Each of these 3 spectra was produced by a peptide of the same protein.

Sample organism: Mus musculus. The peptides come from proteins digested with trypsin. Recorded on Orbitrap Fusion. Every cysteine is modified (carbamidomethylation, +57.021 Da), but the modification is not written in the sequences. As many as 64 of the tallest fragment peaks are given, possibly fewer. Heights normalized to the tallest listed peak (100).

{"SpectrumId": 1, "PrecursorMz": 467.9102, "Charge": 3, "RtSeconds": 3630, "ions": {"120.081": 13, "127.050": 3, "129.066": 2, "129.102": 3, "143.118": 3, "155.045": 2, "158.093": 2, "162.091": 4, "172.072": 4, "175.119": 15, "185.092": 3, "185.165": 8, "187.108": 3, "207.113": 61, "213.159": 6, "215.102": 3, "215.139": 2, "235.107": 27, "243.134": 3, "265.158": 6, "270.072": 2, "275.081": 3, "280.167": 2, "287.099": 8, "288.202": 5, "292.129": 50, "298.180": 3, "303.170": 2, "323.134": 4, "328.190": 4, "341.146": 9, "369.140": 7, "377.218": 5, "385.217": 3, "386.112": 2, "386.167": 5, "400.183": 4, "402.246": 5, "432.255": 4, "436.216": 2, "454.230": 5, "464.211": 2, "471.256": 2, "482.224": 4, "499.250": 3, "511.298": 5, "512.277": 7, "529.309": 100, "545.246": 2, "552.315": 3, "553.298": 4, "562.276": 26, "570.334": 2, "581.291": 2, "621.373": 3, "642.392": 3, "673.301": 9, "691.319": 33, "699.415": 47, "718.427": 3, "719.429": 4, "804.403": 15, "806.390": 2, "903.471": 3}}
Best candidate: GNDVLVIECNLR
Estimated probability: 0.99
Peak annotations: {"155.05": "b2-NH3", "158.09": "y1-NH3", "172.07": "b2", "175.12": "y1", "270.07": "b3-NH3", "287.10": "b3", "288.20": "y2", "369.14": "b4-NH3", "385.22": "y3-NH3", "386.17": "b4", "402.25": "y3", "471.26": "a5", "482.22": "b5-NH3", "499.25": "b5", "545.25": "y4-NH3", "562.28": "y4", "581.29": "b6-NH3", "673.30": "y5-H2O", "691.32": "y5", "804.40": "y6", "903.47": "y7"}

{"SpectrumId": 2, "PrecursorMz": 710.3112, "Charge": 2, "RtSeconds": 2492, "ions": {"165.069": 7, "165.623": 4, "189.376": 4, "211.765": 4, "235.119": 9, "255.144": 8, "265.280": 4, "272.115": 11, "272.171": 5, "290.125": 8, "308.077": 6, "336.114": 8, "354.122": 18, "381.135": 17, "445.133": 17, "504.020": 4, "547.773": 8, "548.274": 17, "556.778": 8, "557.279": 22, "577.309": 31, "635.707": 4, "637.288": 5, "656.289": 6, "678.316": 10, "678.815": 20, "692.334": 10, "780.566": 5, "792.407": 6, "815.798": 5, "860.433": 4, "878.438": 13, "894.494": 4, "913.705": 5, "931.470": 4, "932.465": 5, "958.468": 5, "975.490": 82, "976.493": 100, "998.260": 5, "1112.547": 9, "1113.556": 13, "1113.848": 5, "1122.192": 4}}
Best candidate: M(ox)CHPSVDGFTPR
Estimated probability: 0.99
Peak annotations: {"235.12": "int HP", "255.14": "y2-NH3", "272.17": "y2", "308.08": "b2", "381.14": "b3-CH4SO", "445.13": "b3", "547.77": "y10-H2O²⁺", "556.78": "y10²⁺", "577.31": "y5", "678.32": "precursor-CH4SO²⁺", "692.33": "y6", "860.43": "y8-H2O", "878.44": "y8", "958.47": "y9-NH3", "975.49": "y9", "976.49": "y9+i", "1112.55": "y10"}

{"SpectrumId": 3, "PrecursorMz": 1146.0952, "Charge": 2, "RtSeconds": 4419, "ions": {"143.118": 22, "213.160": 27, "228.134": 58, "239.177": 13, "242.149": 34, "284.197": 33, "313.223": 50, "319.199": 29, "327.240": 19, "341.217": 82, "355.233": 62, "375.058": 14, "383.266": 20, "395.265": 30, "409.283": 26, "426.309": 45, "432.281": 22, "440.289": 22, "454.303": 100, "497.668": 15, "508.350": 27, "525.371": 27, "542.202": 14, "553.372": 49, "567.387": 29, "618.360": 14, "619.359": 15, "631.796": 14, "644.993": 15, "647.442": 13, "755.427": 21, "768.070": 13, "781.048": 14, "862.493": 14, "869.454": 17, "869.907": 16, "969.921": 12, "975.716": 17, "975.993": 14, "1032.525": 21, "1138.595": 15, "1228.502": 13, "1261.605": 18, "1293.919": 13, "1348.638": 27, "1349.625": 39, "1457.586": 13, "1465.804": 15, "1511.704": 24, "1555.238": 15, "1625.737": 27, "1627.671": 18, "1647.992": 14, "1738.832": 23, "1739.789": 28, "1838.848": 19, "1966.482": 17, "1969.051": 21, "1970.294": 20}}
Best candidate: VAGLLVLNYSNDYNHWLATK
Estimated probability: 0.99
Peak annotations: {"143.12": "a2", "228.13": "b3", "242.15": "int AGL", "284.20": "int GLL", "313.22": "a4", "319.20": "y3", "341.22": "b4", "355.23": "int AGLL", "383.27": "int GLLV", "426.31": "a5", "432.28": "y4", "440.29": "int LVLN", "454.30": "b5", "553.37": "b6", "618.36": "y5", "755.43": "y6", "869.45": "y7", "869.91": "y14²⁺", "975.99": "y16²⁺", "1032.53": "y8", "1261.61": "y10", "1348.64": "y11", "1511.70": "y12", "1625.74": "y13", "1738.83": "y14"}

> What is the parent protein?
Carbamoyl-phosphate synthase [ammonia], mitochondrial (Cps1, Q8C196).

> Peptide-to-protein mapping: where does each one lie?
VAGLLVLNYSNDYNHWLATK (128-147), MCHPSVDGFTPR (815-826), GNDVLVIECNLR (1248-1259).

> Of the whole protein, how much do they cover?
Out of 1500 residues, 44; that is 3%.